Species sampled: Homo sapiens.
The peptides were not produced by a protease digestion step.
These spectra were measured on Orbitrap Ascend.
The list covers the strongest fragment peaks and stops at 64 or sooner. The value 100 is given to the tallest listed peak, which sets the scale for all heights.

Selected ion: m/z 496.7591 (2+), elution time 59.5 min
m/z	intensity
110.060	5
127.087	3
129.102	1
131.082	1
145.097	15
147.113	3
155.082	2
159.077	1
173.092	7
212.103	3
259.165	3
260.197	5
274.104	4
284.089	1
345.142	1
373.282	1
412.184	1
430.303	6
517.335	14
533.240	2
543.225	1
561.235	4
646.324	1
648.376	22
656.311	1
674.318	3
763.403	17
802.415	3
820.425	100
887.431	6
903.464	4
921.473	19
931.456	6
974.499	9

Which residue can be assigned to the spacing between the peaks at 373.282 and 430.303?
Observed difference: 57.021. Matching residue: glycine (G). Residue mass: 57.021.

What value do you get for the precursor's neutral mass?
Computed: 991.504 Da. Method: (m/z − 1.00728) × 2.

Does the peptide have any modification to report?
No, none to report.

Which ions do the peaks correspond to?
147.113 -> y1 +K, 260.197 -> y2 +L, 373.282 -> y3 +L, 430.303 -> y4 +G, 517.335 -> y5 +S, 648.376 -> y6 +M, 763.403 -> y7 +D, 820.425 -> y8 +G, 921.473 -> y9 +T, 173.092 -> b2 +AT, 345.142 -> b4 +GD, 129.102 -> y1-18, 802.415 -> y8-18, 903.464 -> y9-18, 155.082 -> b2-18, 212.103 -> b3-18, 145.097 -> a2, 131.082 -> internal-TG-28, 159.077 -> internal-TG, 274.104 -> internal-TGD

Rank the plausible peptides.
ATGDMSGLLK, 0.99